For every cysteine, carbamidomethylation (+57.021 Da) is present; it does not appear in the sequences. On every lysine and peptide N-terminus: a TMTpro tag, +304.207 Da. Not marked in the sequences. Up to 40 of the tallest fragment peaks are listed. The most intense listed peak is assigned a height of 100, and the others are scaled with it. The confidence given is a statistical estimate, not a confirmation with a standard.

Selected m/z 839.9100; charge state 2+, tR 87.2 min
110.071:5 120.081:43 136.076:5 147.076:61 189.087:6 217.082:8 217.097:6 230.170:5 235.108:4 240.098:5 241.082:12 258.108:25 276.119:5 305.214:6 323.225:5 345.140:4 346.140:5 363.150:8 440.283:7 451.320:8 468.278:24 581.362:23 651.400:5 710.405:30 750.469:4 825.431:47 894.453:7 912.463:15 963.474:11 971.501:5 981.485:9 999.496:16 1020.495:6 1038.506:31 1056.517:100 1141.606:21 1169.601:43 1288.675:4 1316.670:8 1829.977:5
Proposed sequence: YLEDSSGLFSEQ (confidence 99%)
Mods: only the fixed ones; Formula: C68[13C]7H112N14[15N]2O27; Error: -0.2 ppm; Explained intensity: 88%; Cleavages seen: 11 of 11; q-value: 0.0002; Neutral mass: 1677.805 Da
Marked peaks: {"120.08": "imm F", "136.08": "imm Y", "147.08": "y1", "189.09": "int(SE-CO)", "217.08": "int(SE)", "217.10": "int(FS-H2O)", "235.11": "int(FS)", "258.11": "y2-H2O", "276.12": "y2", "305.21": "whole tag", "345.14": "y3-H2O", "363.15": "y3", "440.28": "a1", "468.28": "b1", "581.36": "b2", "710.41": "b3", "825.43": "b4", "894.45": "b5-H2O", "912.46": "b5", "971.50": "a6", "981.49": "b6-H2O", "999.50": "b6", "1038.51": "b7-H2O", "1056.52": "b7", "1141.61": "a8", "1169.60": "b8", "1288.68": "a9", "1316.67": "b9"}

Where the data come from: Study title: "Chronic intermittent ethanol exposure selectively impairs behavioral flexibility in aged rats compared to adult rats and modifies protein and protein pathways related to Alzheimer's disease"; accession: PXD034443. Sampled organism(s): Rattus norvegicus. The proteins underwent trypsin digestion. Acquisition instrument: Q Exactive HF.